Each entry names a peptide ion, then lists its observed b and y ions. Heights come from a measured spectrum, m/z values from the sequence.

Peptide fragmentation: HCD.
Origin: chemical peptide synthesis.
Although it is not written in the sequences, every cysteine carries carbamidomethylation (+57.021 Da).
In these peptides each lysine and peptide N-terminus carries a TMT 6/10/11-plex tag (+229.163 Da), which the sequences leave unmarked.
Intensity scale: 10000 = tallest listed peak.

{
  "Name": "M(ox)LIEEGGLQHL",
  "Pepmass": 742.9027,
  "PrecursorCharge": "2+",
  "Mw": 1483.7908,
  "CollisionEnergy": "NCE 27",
  "data": [[269.161, 10000, "y2"], [677.355, 9399, "b10^2"], [1216.645, 6001, "b9"], [1088.586, 2100, "b8"], [397.219, 1400, "y3"], [975.502, 1400, "b7"], [624.346, 1200, "y6"], [732.416, 1200, "b4"], [861.459, 1100, "b5"], [603.374, 900, "b3"], [882.432, 500, "y8"], [918.480, 500, "b6"], [753.389, 400, "y7"]]
}

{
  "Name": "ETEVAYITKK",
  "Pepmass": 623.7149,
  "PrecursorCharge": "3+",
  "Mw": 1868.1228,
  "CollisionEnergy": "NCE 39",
  "data": [[759.409, 10000, "b5"], [589.303, 9702, "b3"], [376.276, 9199, "y1"], [688.371, 7402, "b4"], [359.213, 7202, "b1"], [755.966, 5801, "y9^2"], [834.581, 5698, "y3"], [591.387, 5400, "y6^2"], [922.472, 5400, "b6"], [640.921, 4099, "y7^2"], [474.336, 3501, "y4^2"], [555.868, 3401, "y5^2"], [417.794, 3301, "y3^2"], [460.260, 2800, "b2"], [705.442, 2600, "y8^2"], [947.665, 2600, "y4"], [1035.556, 2600, "b7"], [733.534, 2500, "y2"], [747.434, 2200, "b9^2"], [1181.766, 1600, "y6"], [1110.729, 1400, "y5"], [367.270, 1200, "y2^2"]]
}

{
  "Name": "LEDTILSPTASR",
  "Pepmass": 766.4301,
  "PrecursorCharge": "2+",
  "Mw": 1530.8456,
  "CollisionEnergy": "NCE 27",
  "data": [[587.324, 10000, "b3"], [343.254, 3999, "b1"], [472.297, 2900, "b2"], [945.536, 2800, "y9"], [175.119, 2400, "y1"], [618.321, 1899, "y6"], [531.289, 1400, "y5"], [731.405, 1100, "y7"], [801.456, 1100, "b5"], [914.540, 1100, "b6"], [688.371, 1000, "b4"], [1001.572, 1000, "b7"], [1060.563, 600, "y10"], [844.489, 500, "y8"], [262.151, 400, "y2"], [333.188, 400, "y3"], [1189.606, 300, "y11"], [434.236, 100, "y4"]]
}

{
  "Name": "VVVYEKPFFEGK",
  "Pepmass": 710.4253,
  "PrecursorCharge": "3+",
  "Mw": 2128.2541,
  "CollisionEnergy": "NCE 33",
  "data": [[953.529, 10000, "y6"], [588.873, 9800, "b6^2"], [901.019, 6899, "y11^2"], [329.239, 6499, "b1"], [428.307, 5200, "b2"], [433.297, 4399, "y2"], [801.950, 4399, "y9^2"], [851.484, 4399, "y10^2"], [655.897, 4199, "y7^2"], [527.375, 4099, "b3"], [709.408, 3000, "y4"], [819.481, 2500, "b5"], [562.340, 2400, "y3"], [848.989, 1899, "b10^2"], [690.439, 1801, "b4"], [720.419, 1500, "y8^2"], [856.477, 1000, "y5"], [784.468, 900, "b9^2"], [376.276, 700, "y1"], [637.400, 400, "b7^2"], [1176.739, 400, "b6"], [477.268, 300, "y6^2"], [877.500, 300, "b11^2"]]
}

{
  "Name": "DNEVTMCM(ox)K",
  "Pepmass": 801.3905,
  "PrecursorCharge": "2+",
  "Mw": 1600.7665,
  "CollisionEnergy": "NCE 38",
  "data": [[588.283, 10000, "b3"], [345.197, 6001, "b1"], [687.351, 5898, "b4"], [788.399, 4600, "b5"], [376.276, 4199, "y1"], [459.240, 2700, "b2"], [919.439, 2400, "b6"], [1079.470, 1801, "b7"], [683.342, 600, "y3"], [915.430, 600, "y5"], [814.382, 300, "y4"], [523.311, 200, "y2"], [1014.498, 200, "y6"]]
}

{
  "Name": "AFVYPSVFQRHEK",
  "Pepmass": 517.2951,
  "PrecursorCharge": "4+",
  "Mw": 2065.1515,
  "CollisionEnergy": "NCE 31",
  "data": [[678.883, 10000, "y9^2"], [547.344, 7300, "b3"], [630.357, 4099, "y8^2"], [452.924, 3501, "y9^3"], [710.407, 3401, "b4"], [448.276, 2300, "b2"], [537.306, 2100, "y6^2"], [586.841, 1500, "y7^2"], [376.276, 600, "y1"], [463.772, 400, "y5^2"], [301.207, 300, "b1"], [505.318, 300, "y2"], [507.279, 300, "y10^3"], [760.415, 300, "y10^2"], [642.377, 200, "y3"], [894.492, 200, "b6"], [399.743, 100, "y4^2"]]
}

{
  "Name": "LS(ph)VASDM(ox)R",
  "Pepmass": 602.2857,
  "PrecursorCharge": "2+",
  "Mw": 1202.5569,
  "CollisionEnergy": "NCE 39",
  "data": [[322.154, 10000, "y2"], [175.119, 6001, "y1"], [343.254, 5698, "b1"], [882.417, 1200, "b6"], [510.253, 700, "b2"], [680.358, 700, "b4"], [609.321, 500, "b3"], [595.250, 300, "y5"], [524.213, 200, "y4"], [694.319, 200, "y6"]]
}

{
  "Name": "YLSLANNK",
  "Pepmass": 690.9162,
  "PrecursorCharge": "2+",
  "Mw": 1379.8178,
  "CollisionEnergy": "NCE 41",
  "data": [[393.234, 10000, "b1"], [593.350, 7598, "b3"], [506.318, 5098, "b2"], [376.276, 3501, "y1"], [675.399, 3301, "y4"], [604.362, 3000, "y3"], [706.434, 3000, "b4"], [490.319, 2500, "y2"], [777.471, 2300, "b5"], [875.515, 2300, "y6"], [988.599, 1400, "y7"], [788.483, 1300, "y5"], [891.514, 1100, "b6"], [1005.557, 500, "b7"]]
}

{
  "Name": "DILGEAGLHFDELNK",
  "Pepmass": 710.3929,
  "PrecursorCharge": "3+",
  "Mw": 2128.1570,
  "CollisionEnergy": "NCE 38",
  "data": [[885.488, 10000, "b7"], [490.319, 6099, "y2"], [998.572, 5400, "b8"], [847.472, 5098, "y5"], [994.541, 4700, "y6"], [345.197, 4500, "b1"], [757.429, 4399, "b5"], [376.276, 4299, "y1"], [603.403, 3301, "y3"], [458.281, 3201, "b2"], [571.365, 3201, "b3"], [732.445, 3101, "y4"], [568.319, 2900, "b9^2"], [566.303, 2200, "y7^2"], [699.367, 2200, "b11^2"], [828.466, 2200, "b6"], [628.387, 2000, "b4"], [763.888, 1000, "b12^2"], [1131.600, 600, "y7"], [641.853, 400, "b10^2"], [686.875, 300, "y10^2"], [820.430, 200, "b13^2"], [622.845, 100, "y8^2"], [651.356, 100, "y9^2"], [779.907, 100, "y12^2"], [836.449, 100, "y13^2"], [877.452, 100, "b14^2"], [1135.631, 100, "b9"]]
}

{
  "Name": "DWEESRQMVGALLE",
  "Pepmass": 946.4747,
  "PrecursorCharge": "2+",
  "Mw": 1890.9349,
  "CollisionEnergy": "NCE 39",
  "data": [[345.197, 10000, "b1"], [759.864, 4099, "b11^2"], [724.346, 3601, "b10^2"], [789.362, 3101, "b4"], [660.319, 3000, "b3"], [261.145, 2300, "y2"], [816.406, 2000, "b12^2"], [148.060, 1500, "y1"], [1103.588, 1500, "y10"], [1547.752, 1400, "y13"], [646.301, 1300, "b8^2"], [876.394, 1300, "b5"], [531.276, 1200, "b2"], [872.948, 1100, "b13^2"], [1232.630, 900, "y11"], [580.780, 800, "b7^2"], [695.835, 800, "b9^2"], [1518.721, 500, "b11"], [1361.673, 400, "y12"]]
}